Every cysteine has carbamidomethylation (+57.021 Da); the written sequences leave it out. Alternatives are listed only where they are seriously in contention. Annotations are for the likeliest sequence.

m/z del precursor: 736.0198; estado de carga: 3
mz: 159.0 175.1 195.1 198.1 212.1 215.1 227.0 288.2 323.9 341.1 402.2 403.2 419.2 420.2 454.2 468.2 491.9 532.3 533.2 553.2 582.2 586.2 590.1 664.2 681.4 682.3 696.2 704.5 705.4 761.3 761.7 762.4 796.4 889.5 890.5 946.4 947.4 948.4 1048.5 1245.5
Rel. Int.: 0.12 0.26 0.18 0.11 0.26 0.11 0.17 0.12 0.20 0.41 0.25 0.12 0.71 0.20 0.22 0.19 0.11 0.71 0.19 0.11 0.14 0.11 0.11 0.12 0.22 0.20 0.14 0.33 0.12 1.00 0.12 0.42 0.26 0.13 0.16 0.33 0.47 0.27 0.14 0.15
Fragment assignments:
  175.1 y1
  419.2 y3
  532.3 y4
  704.5 y6
  761.3 y7
  890.5 y8
  947.4 y9
  1048.5 y10
  553.2 y11²⁺
  212.1 b2
  341.1 b3
  454.2 b4
  582.2 b5
  681.4 b6
  796.4 b7
  402.2 y3-NH3
  1245.5 y13-H2O
  195.1 b2-NH3
  664.2 b6-NH3
  420.2 y3 iso1
  533.2 y4 iso1
  705.4 y6 iso1
  948.4 y9 iso1
Sequence: NPELQVDFGTGTGEGGDIPFR
Assignment confidence: confident, 99%
Not ruled out: nothing close
Calculated mass: 2205.0338 Da
Cleavages seen: 15 of 20
Observed mass: 2205.038 Da

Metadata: Proteins were digested with trypsin. Fragmentation | HCD. The fragment scans are low resolution (about ±0.5 m/z).